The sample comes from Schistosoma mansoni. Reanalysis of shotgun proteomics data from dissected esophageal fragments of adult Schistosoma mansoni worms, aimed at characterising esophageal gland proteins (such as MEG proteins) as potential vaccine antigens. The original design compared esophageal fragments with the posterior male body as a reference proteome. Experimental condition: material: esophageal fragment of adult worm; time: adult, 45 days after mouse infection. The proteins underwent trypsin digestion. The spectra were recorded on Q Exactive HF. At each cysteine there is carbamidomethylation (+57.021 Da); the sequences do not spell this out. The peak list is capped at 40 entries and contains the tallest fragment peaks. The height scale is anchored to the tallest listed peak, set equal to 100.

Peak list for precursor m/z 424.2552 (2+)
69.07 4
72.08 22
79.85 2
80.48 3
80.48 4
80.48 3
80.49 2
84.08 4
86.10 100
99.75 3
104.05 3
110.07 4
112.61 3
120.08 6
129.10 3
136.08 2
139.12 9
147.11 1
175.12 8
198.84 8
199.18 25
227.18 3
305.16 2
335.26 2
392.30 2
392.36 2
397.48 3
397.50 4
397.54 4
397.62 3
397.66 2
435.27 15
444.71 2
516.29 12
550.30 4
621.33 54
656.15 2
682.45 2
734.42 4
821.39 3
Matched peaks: y1 175.12, y3 435.27, y4 550.30, y5 621.33, y6 734.42, b2 227.18, y2-NH3 305.16, a2 199.18, Imm-L/I 86.10, Imm-F 120.08
Best candidate: IIADLFR (prob. 98%)
Mods: none
Calculated monoisotopic mass: 846.4963 Da
Mass error: -0.6 ppm
Backbone bonds with an ion: 5 of 6
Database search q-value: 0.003
Protein: Putative sugar transporter (A0A3Q0KSV1)
Residues: 267-273
Protein's organism: Schistosoma mansoni
Neutral mass: 846.496 Da
Order not shown by the fragments: L5-F6